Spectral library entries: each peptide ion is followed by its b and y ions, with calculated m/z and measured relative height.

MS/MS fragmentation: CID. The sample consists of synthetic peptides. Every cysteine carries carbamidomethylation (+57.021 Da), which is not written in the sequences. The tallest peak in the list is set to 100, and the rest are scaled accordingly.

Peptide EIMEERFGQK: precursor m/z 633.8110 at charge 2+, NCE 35
243.134 11 b2
275.171 4 y2
318.185 2 y5++
332.193 7 y3
374.174 8 b3
382.706 12 y6++
447.227 5 y7++
479.261 17 y4
496.729 5 b8++
503.217 10 b4
512.748 100 y8++
560.758 8 b9++
569.290 33 y9++
764.405 42 y6
788.361 16 b6
893.448 40 y7
935.429 9 b7
992.451 14 b8
1024.488 56 y8
1120.509 46 b9
1137.572 35 y9

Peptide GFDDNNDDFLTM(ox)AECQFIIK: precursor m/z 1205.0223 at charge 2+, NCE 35
373.281 4 y3
520.349 7 y4
549.194 3 b5
628.804 1 y10++
648.408 4 y5
663.237 2 b6
758.881 2 y12++
778.264 5 b7
808.439 28 y6
893.291 9 b8
930.929 1 y15++
937.481 25 y7
987.950 5 y16++
1008.518 51 y8
1040.359 11 b9
1045.464 4 y17++
1102.977 3 y18++
1153.443 19 b10
1155.554 48 y9
1254.491 7 b11
1256.601 100 y10
1369.685 53 y11
1401.526 7 b12
1472.563 5 b13
1516.754 31 y12
1601.606 8 b14
1631.781 21 y13
1746.808 13 y14
1761.637 3 b15
1860.851 5 y15
1889.695 5 b16

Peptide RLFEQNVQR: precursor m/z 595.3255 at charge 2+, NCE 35
175.119 21 y1
270.192 7 b2
303.178 7 y2
394.706 7 b6++
402.246 14 y3
417.261 21 b3
444.240 10 b7++
516.289 14 y4
517.275 3 y8++
546.303 100 b4
644.347 66 y5
674.362 28 b5
773.390 17 y6
788.405 52 b6
887.473 55 b7
920.458 45 y7
1015.532 79 b8
1033.542 52 y8

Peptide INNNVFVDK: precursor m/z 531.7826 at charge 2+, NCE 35
228.134 27 b2
262.140 31 y2
342.177 5 b3
361.208 24 y3
418.219 5 y7++
456.220 7 b4
475.241 23 y8++
508.277 63 y4
555.289 17 b5
607.345 19 y5
702.357 6 b6
721.388 19 y6
801.425 12 b7
835.431 100 y7
916.452 12 b8
949.474 35 y8

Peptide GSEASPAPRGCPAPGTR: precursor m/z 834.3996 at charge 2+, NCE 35
274.103 1 b3
430.241 15 y4
432.173 3 b5
501.278 2 y5
534.772 6 y10++
570.291 1 y11++
598.331 14 y6
600.262 3 b7
618.817 14 y12++
619.783 2 b13++
662.333 9 y13++
668.309 2 b14++
697.852 100 y14++
747.344 3 b16++
758.361 4 y7
762.373 6 y15++
805.889 1 y16++
815.383 19 y8
853.416 5 b9
910.438 2 b10
1070.468 8 b11
1236.627 1 y12
1238.558 31 b13
1493.680 7 b16

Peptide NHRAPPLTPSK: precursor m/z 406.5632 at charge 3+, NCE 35
147.113 9 y1
204.609 15 b3++
216.626 4 y4++
234.145 4 y2
240.127 19 b4++
252.109 15 b2
288.654 47 b5++
321.695 6 y6++
331.198 26 y3
337.180 28 b6++
370.221 100 y7++
393.722 34 b7++
432.245 26 y4
444.246 38 b8++
479.247 53 b4
483.790 60 y9++
536.288 34 b10++
545.329 26 y5
552.320 15 y10++
642.382 53 y6
739.435 11 y7
786.437 6 b7
810.472 4 y8
887.485 4 b8

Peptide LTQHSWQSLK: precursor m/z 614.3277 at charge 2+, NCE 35
260.197 5 y2
347.229 22 y3
377.188 3 b6++
443.233 24 y7++
475.287 19 y4
480.257 19 b4
507.262 22 y8++
541.275 5 b9++
557.786 68 y9++
567.289 16 b5
661.367 35 y5
748.399 97 y6
753.368 8 b6
881.426 16 b7
885.458 100 y7
968.458 8 b8
1013.516 19 y8
1081.542 19 b9